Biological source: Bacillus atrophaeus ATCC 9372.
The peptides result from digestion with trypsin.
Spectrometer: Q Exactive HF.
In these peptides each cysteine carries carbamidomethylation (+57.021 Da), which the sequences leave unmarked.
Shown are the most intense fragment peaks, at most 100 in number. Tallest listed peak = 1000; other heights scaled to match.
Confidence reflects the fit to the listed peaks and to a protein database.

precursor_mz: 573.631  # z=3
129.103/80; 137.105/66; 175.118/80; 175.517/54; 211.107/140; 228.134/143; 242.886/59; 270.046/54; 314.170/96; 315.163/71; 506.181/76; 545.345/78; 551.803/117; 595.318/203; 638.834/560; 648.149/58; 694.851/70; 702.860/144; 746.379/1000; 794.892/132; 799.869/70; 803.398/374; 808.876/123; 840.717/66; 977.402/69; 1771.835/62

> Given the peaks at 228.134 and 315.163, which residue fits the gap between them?
The gap equals 87.029 and corresponds to serine (S), which has a residue mass of 87.032.

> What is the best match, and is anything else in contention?
LNSQSSGSRQEGTVIR, 99%

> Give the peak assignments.
746.38 y14 2+ | 638.83 y12 2+ | 803.40 y15 2+ | 595.32 y11 2+ | 702.86 y13 2+ | 228.13 b2 | 211.11 b2-NH3 | 794.89 y15-NH3 2+ | 551.80 y10 2+ | 175.12 y1 | 545.35 y5 | 315.16 b3

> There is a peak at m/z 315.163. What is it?
The peak at m/z 315.163 belongs to b3, i.e. the first 3 residues (LNS), charge 1+.

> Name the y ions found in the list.
y1, y5, y10, y11, y12, y13, y14 and y15.

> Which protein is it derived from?
Ribonuclease R (rnr, A0ABM5M0Y5), residues 116 to 131.

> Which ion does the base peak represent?
Ion y14 2+ is the peak at m/z 746.379: the last 14 residues (SQSSGSRQEGTVIR), charge 2+.